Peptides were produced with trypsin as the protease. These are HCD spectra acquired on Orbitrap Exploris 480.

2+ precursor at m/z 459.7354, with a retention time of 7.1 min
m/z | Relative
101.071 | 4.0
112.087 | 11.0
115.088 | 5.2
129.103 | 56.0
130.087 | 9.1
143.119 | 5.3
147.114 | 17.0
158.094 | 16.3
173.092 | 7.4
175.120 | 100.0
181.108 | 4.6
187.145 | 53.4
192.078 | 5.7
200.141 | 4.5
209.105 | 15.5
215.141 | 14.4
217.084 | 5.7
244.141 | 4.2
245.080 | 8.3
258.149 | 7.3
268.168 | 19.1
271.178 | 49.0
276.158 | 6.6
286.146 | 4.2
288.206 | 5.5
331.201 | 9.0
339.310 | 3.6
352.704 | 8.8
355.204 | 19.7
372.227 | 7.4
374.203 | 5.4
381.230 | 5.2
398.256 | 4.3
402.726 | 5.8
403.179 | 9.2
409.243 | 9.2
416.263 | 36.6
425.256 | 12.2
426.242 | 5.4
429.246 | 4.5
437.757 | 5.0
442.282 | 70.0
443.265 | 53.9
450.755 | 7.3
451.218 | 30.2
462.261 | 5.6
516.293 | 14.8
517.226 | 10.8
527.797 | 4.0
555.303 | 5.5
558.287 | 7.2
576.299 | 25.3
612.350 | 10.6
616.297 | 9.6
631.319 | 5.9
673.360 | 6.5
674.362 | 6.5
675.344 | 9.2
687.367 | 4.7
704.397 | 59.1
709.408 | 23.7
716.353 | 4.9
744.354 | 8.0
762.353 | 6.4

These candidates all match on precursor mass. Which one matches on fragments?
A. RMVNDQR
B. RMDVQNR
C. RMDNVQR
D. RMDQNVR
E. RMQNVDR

Candidate C: RMDNVQR.

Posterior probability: 0.99
Labelled peaks:
101.071 → immonium Q
112.087 → immonium R-NH3
158.094 → y1-NH3
175.120 → y1
286.146 → y2-NH3
403.179 → b3
451.218 → precursor-NH3++
516.293 → y4
517.226 → b4
616.297 → b5
631.319 → y5
716.353 → a6
744.354 → b6
762.353 → y6